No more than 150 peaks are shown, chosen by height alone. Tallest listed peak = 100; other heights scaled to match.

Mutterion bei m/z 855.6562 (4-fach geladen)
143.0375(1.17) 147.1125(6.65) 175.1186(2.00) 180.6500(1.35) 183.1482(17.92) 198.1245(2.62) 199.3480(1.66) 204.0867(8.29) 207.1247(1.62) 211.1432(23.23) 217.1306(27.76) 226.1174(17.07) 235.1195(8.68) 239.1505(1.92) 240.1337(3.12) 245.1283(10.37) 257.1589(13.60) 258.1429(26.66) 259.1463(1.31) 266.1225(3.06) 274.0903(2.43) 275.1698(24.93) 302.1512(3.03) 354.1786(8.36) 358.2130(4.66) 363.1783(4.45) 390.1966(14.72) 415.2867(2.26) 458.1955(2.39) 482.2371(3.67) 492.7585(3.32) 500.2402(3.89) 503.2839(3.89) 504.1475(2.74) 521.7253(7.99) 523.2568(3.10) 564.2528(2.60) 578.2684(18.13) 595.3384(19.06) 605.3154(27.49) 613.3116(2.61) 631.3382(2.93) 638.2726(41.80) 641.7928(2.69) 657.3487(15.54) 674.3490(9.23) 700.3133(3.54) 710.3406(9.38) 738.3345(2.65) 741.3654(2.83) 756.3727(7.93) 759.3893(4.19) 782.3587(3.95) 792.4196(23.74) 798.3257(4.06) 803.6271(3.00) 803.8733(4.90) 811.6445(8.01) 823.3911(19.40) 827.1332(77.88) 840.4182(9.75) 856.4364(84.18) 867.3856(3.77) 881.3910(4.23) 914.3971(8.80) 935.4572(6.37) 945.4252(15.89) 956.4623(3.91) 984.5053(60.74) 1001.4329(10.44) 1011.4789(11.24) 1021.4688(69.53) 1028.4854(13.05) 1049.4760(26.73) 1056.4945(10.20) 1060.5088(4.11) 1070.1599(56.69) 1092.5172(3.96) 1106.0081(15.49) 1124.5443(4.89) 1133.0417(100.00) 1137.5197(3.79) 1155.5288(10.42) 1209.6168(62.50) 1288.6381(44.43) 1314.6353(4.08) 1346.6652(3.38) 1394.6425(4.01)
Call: LPFGGSM[Oxidation]SPHQPQQHQYHHPQPQQQIDQK - 0.99
Modifications: oxidation on M7; Chemical formula: C149H219N47O45S; Matched intensity: 53%; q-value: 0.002; Neutral mass: 3418.596 Da
Fragment ions: 147.1125: y1, 275.1698: y2, 390.1966: y3, 503.2839: y4, 631.3382: y5, 759.3893: y6, 984.5053: y8, 492.7585: y8^2, 1209.6168: y10, 605.3154: y10^2, 1346.6652: y11, 956.4623: y15^2, 1133.0417: y18^2, 1021.4688: y26^3, 211.1432: b2, 358.2130: b3, 1155.5288: b11, 578.2684: b11^2, 823.3911: b15^2, 1106.0081: b19^2, 257.1589: y2-H2O, 258.1429: y2-NH3, 1011.4789: y16-H2O^2, 1124.5443: y18-NH3^2, 1137.5197: b11-H2O, 183.1482: a2, 198.1245: int(QP-CO), 207.1247: int(PH-CO), 217.1306: int(PF-CO), 226.1174: int(QP), 235.1195: int(PH), 245.1283: int(PF), 266.1225: int(HQ), 302.1512: int(PFG), 354.1786: int(QPQ), 363.1783: int(PHQ), 482.2371: int(QPQQ), 710.3406: int(PQQQID), 782.3587: int(PQQHQY), 259.1463: y2-NH3 13C

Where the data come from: Organism of origin: Arabidopsis thaliana. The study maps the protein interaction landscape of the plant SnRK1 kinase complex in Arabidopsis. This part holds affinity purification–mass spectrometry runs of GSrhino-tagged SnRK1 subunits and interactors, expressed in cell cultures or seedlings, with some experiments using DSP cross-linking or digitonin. The proteins were cleaved with trypsin.